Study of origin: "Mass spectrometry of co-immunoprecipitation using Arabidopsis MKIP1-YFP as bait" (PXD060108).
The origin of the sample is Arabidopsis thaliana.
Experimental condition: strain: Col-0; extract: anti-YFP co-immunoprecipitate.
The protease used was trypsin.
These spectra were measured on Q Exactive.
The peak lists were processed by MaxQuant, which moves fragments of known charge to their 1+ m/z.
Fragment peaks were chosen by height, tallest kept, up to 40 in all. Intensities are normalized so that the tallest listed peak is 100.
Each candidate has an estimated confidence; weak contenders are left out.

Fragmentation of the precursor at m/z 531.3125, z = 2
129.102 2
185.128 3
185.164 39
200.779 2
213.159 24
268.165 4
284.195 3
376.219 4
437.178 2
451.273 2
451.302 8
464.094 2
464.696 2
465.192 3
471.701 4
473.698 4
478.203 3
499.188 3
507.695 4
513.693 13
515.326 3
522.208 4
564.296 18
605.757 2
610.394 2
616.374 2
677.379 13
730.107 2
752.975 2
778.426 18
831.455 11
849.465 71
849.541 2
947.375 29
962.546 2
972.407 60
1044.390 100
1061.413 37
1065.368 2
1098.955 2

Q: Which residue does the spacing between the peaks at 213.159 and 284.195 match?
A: gap=71.036; residue=alanine (A); residue mass=71.037

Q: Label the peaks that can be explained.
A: y3 +TQK at 376.219; y5 +ST at 564.296; y6 +L at 677.379; y7 +T at 778.426; y8 +A at 849.465; y9 +L at 962.546; b2 +VL at 213.159; b3 +A at 284.195; y1-H2O at 129.102; y8-H2O at 831.455; a2 at 185.164

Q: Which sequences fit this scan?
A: VLATLSTTQK
Estimated confidence: near certain, 99%

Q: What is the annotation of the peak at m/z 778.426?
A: m/z 778.426 is assigned as y7, that is, the last 7 residues (TLSTTQK), charge 1+.

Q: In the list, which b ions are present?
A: b2 and b3.

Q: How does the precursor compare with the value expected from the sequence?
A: Error -2.2 ppm vs. calculated m/z 531.3137.

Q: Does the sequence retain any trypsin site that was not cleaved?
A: Missed cleavages: none.